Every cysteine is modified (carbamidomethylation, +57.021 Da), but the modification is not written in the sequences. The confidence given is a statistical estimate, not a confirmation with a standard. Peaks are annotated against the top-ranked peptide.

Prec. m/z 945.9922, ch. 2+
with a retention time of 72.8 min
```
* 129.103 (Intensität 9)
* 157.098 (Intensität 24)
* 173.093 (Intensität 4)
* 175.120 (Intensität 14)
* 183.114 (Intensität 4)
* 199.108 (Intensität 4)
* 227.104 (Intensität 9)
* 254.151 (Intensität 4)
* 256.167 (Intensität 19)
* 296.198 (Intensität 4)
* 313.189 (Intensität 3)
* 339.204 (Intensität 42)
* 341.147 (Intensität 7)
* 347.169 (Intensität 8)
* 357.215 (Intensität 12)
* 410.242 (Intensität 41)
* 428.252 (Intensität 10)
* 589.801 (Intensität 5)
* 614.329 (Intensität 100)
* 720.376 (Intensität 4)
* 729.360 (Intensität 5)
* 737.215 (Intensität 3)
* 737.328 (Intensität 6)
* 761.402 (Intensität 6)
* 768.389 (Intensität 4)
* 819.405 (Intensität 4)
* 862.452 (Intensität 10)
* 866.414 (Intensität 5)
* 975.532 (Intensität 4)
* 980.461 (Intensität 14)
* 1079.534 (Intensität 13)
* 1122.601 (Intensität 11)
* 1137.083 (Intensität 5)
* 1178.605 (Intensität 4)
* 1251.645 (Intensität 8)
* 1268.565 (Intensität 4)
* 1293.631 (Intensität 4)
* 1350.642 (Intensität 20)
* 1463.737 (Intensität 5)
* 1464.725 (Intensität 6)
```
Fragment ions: {"175.120": "y1+ +R", "347.169": "y3+ +GD", "614.329": "y6+ +PAV", "729.360": "y7+ +D", "866.414": "y8+ +H", "980.461": "y9+ +N", "1079.534": "y10+ +V", "1178.605": "y11+ +V", "589.801": "y11++", "1293.631": "y12+ +D", "1350.642": "y13+ +G", "1463.737": "y14+ +I", "157.098": "b1+ +(carb)-L", "256.167": "b2+ +V", "357.215": "b3+ +T", "428.252": "b4+ +A", "339.204": "b3-H2O+", "410.242": "b4-H2O+", "129.103": "a1+", "173.093": "int TA", "313.189": "int VVN"}
Peptide candidates:
#1 (carb)-LVTAIGDVVNHDPAVGDR (0.99)
Modified residues: carbamylation on the N-terminus
Molecular formula: C80H131N25O28
Theoretical neutral mass: 1889.9595 Da
Error: +5.4 ppm
Explained intensity: 77%
Bond coverage: 14 of 17
Protein: Glycogen phosphorylase, muscle form (PYGM, P11217)
Observed mass: 1889.970 Da
Order taken from the database: P13-V15, G16-D17

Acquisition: In terms of species, the sample is from Homo sapiens. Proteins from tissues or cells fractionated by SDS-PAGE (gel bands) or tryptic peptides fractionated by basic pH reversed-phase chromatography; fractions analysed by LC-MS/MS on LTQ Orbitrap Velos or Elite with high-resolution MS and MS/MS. Sample conditions: clinical group: histologically normal; time: adult; material: heart; extract: basic reversed-phase peptide fractionation; method: basic reversed-phase fractionation, LTQ Orbitrap Velos; fraction: 25. Protease for the digest: trypsin. Fragmentation type: HCD.